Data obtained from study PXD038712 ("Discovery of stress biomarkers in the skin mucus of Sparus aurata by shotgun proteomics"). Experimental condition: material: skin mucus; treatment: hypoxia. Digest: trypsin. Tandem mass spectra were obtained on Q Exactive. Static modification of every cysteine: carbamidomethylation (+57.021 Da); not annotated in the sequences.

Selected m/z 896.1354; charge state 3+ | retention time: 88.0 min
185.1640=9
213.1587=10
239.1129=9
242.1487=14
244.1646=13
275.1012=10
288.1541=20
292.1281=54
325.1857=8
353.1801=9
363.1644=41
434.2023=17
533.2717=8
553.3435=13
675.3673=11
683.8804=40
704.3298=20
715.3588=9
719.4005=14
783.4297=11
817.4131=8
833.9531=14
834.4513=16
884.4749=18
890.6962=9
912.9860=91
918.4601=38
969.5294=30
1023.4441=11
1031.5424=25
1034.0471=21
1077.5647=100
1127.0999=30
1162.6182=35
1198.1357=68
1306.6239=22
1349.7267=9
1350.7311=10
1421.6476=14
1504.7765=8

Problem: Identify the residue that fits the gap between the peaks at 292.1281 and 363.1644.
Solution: The gap amounts to 71.0363; the matching residue is alanine (A) at residue mass 71.0371.

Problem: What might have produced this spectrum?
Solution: YQAAVSELGTTQAPPTQAYRPPALR
Confidence: 99%

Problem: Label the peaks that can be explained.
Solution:
y20++	1077.56
y17++	912.99
y23++	1198.14
b2	292.13
b3	363.16
y12++	683.88
y22++	1162.62
y18++	969.53
y21++	1127.10
y19++	1034.05
y16++	884.47
b4	434.20
y15++ isotope	834.45
internal AAV	242.15
y15++	833.95
y13++	719.40
y5	553.34
y14++	783.43
y12-NH3++	675.37
y12-NH3 isotope	1350.73
b2-NH3	275.10
y12-NH3	1349.73
b5	533.27

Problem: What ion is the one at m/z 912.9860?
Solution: m/z 912.9860 represents y17++, namely the last 17 residues (GTTQAPPTQAYRPPALR), charge 2+.

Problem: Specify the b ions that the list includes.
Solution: b2, b3, b4 and b5.